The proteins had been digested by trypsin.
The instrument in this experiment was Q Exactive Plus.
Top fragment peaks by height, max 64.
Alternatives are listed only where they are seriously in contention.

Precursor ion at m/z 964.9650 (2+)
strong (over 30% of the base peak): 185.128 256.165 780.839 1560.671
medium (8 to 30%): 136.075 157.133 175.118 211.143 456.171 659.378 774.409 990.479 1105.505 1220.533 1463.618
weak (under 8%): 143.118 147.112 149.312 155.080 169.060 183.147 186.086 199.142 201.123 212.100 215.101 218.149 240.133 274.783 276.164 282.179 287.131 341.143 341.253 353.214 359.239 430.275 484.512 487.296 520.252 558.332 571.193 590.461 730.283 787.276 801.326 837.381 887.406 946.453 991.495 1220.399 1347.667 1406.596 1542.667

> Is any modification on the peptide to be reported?
Negative.

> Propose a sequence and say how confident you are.
ALALPGGEDDTDDTAGAAIR [confident, 99%]

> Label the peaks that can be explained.
175.118 [y_1], 359.239 [y_3], 430.275 [y_4], 487.296 [y_5], 558.332 [y_6], 659.378 [y_7], 774.409 [y_8], 990.479 [y_10], 1105.505 [y_11], 1220.533 [y_12], 1406.596 [y_14], 1463.618 [y_15], 1560.671 [y_16], 780.839 [y_16^2], 837.381 [y_17^2], 185.128 [b_2], 256.165 [b_3], 1542.667 [y_16-H2O], 157.133 [a_2], 155.080 [int PG], 183.147 [int LP-CO], 211.143 [int LP], 212.100 [int PGG], 282.179 [int ALP], 341.143 [int PGGE], 456.171 [int PGGED], 571.193 [int PGGEDD]

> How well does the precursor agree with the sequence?
Compared with the calculated m/z (964.9634), the error amounts to +1.6 ppm.